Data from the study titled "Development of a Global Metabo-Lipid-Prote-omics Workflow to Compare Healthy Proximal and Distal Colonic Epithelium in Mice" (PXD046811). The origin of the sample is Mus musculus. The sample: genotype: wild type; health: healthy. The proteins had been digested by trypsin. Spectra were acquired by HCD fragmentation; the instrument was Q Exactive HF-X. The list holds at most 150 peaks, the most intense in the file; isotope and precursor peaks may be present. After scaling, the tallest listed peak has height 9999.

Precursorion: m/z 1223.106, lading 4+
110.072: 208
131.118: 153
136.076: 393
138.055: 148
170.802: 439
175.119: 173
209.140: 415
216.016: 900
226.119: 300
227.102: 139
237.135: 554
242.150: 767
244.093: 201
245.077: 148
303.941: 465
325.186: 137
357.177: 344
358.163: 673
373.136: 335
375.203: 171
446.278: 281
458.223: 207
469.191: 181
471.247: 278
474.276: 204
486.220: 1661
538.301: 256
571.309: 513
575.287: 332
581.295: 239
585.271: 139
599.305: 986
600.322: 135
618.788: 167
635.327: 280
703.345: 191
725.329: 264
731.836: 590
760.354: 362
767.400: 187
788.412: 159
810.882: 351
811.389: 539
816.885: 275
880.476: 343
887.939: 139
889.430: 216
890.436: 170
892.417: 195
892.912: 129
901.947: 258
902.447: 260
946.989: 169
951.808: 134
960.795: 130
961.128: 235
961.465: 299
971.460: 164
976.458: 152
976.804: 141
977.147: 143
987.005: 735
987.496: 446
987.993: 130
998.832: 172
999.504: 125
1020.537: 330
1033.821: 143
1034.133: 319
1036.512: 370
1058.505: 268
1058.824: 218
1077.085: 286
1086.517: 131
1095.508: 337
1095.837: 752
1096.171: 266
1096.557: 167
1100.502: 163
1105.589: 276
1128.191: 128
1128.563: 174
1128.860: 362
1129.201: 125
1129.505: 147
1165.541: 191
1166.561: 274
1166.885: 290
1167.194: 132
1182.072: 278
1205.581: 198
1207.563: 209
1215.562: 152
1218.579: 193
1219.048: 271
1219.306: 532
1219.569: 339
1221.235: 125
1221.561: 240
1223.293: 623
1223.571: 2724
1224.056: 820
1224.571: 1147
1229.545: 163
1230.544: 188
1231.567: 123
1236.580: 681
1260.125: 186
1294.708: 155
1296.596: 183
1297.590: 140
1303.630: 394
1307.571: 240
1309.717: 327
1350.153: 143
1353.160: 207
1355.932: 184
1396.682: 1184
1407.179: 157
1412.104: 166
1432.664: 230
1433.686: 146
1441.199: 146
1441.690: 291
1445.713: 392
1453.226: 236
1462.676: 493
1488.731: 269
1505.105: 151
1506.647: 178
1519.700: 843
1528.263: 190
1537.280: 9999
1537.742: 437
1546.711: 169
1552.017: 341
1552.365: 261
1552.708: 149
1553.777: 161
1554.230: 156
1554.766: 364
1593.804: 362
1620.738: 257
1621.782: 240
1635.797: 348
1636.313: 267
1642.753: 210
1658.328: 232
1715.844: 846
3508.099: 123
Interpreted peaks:
811.389 y13^2+ M+1
136.076 imm Y
1036.512 y8
1593.804 y26^2+
810.882 y13^2+
575.287 y5
961.465 b24^3+ M+2
1488.731 b25-NH3^2+
902.447 b15^2+ M+1
901.947 b15^2+
1620.738 y13
961.128 b24^3+ M+1
1658.328 y27^2+
889.430 y7
892.417 y14^2+
1218.579 prec-H2O^4+
1165.541 y9
703.345 y6
1296.596 y10
175.119 y1
890.436 y7 M+1
1553.777 b26^2+
1350.153 b23-H2O^2+
1297.590 y10 M+1
960.795 b24^3+
892.912 y14^2+ M+1
Possible identities:
1) KKNEELGQLYQDQEVPKPEYWGGYILYPQVMEFWQGQTNR (0.90)
Modified residues: none
Chemical formula: C224H326N56O66S
Theoretical neutral mass: 4888.3595 Da
Explained intensity: 11%
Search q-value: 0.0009
Protein: Pyridoxine-5'-phosphate oxidase (Pnpo, Q91XF0)
Position in protein: 186-225
Neutral mass: 4888.395 Da
Stretches of unproven order: K1-Q13, P16-Y24, P28-V30, G36-N39